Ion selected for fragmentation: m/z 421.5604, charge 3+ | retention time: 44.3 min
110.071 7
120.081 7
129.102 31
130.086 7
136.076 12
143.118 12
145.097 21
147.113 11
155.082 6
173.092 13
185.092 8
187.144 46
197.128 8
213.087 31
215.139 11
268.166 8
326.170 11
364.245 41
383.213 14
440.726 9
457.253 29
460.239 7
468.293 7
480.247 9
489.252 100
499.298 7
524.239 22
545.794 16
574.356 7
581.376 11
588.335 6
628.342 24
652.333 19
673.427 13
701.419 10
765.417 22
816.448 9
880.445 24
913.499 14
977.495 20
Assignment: ATLPDLKTM(ox)EK
Match confidence: almost certain, 99%
Error: +0.5 ppm; Matched intensity: 79%; Source protein: Telomerase protein component 1 (TEP1, Q99973); Location: 53-63; Taxon: Homo sapiens
Peak annotations: 489.25 y8++; 187.14 internal-TL-CO; 213.09 internal-PD; 129.10 y1-H2O; 457.25 y8-CH4SO++; 880.45 y7; 524.24 y4; 765.42 y6; 145.10 a2; 977.50 y8; 652.33 y5; 545.79 y9++; 913.50 y8-CH4SO; 383.21 y6++; 173.09 b2; 326.17 internal-LPD; 147.11 y1; 215.14 internal-TL; 701.42 y6-CH4SO; 816.45 y7-CH4SO; 480.25 b5-H2O; 440.73 y7++; 197.13 internal-TL-H2O; 185.09 internal-PD-CO; 268.17 b3-H2O; 460.24 y4-CH4SO; 130.09 y1-NH3; 588.34 y5-CH4SO; 155.08 b2-H2O

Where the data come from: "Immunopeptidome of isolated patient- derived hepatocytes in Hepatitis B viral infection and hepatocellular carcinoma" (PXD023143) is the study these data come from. Source species: Homo sapiens. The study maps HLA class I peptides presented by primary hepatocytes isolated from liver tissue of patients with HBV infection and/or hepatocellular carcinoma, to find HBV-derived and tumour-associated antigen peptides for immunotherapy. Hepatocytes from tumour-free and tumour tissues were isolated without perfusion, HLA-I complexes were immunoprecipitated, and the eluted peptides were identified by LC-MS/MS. Recorded for this sample: extract: HLA-I bound peptides (immunoprecipitation). Keep in mind that nobody digested this sample with a protease before measuring it. The fragmentation method was HCD, and the measurements were made on Orbitrap Fusion Lumos.